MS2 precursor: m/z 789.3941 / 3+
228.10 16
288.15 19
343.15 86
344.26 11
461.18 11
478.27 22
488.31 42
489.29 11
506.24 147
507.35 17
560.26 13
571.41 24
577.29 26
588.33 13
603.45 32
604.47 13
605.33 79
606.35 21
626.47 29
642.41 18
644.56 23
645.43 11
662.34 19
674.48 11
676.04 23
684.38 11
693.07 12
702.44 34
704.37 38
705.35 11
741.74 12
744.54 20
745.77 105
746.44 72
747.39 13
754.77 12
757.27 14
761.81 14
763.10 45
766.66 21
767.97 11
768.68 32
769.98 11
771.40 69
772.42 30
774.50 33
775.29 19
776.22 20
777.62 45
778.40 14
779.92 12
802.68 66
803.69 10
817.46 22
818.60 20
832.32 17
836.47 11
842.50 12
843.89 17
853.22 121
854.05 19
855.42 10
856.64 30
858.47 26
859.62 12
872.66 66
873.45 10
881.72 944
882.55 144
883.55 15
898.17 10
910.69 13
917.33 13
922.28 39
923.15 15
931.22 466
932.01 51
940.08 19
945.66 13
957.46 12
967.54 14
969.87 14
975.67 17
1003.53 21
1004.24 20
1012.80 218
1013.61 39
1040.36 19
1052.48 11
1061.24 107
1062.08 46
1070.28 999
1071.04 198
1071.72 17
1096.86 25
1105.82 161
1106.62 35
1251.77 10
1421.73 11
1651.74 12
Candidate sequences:
  [Carbamidomethyl]-VADYVGTLSDDVEKLTDAELR 80%
Matched peaks: 343.15 (b3) | 478.27 (a4) | 488.31 (y4) | 489.29 (y4 M+1) | 506.24 (b4) | 507.35 (b4 M+1) | 577.29 (a5) | 603.45 (y5) | 604.47 (y5 M+1) | 605.33 (b5) | 606.35 (b5 M+1) | 704.37 (y6) | 705.35 (y6 M+1) | 745.77 (y13(2+)) | 802.68 (y14(2+)) | 817.46 (y7) | 853.22 (y15(2+)) | 858.47 (b8-H2O) | 859.62 (b8-H2O M+1) | 881.72 (y16(2+)) | 931.22 (y17(2+)) | 1003.53 (y18-H2O(2+)) | 1012.80 (y18(2+)) | 1061.24 (y19-H2O(2+)) | 1070.28 (y19(2+)) | 1105.82 (y20(2+))

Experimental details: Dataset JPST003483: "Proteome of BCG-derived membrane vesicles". The sample is from Mycobacterium tuberculosis variant bovis BCG. The proteomes of membrane vesicles (extracellular vesicles) from Mycobacterium bovis BCG were compared between two culture conditions: static culture in Sauton's medium, used for vaccine production, and planktonic culture in Mueller-Hinton II broth. Two samples came from each condition. Conditions of this sample: strain: BCG; material: membrane vesicles; extract: SDS-PAGE in-gel tryptic digest. Digestion: trypsin. The data come from LTQ Orbitrap Velos Pro. Fragment m/z values are accurate only to about 0.5.